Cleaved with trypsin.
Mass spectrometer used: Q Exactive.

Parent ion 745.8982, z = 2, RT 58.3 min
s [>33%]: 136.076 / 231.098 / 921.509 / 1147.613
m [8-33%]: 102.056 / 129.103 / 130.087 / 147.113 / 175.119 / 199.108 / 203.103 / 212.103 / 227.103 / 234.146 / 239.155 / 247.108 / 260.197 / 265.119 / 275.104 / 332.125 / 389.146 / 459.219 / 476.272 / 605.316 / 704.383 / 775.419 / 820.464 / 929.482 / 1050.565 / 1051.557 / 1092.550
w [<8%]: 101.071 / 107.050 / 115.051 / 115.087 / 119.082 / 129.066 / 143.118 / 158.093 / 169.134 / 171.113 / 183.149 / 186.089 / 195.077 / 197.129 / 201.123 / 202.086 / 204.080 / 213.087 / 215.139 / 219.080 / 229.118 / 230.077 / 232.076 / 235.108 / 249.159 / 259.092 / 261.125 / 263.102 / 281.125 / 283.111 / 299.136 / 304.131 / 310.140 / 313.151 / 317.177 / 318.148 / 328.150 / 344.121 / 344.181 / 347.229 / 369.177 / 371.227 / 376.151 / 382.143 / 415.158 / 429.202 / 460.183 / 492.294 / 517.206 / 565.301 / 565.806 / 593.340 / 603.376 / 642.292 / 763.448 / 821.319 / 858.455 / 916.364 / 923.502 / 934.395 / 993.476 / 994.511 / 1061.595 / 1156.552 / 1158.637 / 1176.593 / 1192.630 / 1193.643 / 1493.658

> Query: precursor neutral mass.
1489.782 Da [(m/z − 1.00728) × 2].

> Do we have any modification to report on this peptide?
None to report.

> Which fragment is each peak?
ion	m/z
y1 +R	175.12
y4 +GFI	492.29
y5 +T	593.34
y7 +GL	763.45
y8 +G	820.46
y9 +T	921.51
y10 +E	1050.57
y11 +P	1147.61
b2 +TE	231.10
b3 +I	344.18
y1-NH3	158.09
y11-H2O++	565.30
b2-H2O	213.09
a2	203.10
int PET-H2O	310.14
int PET	328.15
imm. E	102.06

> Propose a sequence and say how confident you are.
TEIPETGGLTGFIR
Confidence in the match: almost certain
Probably co-isolated: EYGGAGGDNLM[Oxidation]YAM[Oxidation]AVEELSK, charge 3, m/z 746.33; its peaks: y1 147.11, y2 234.15, y3 347.23, y4 476.27, y5 605.32, y6 704.38, y7 775.42, b10 934.40, y10 1156.55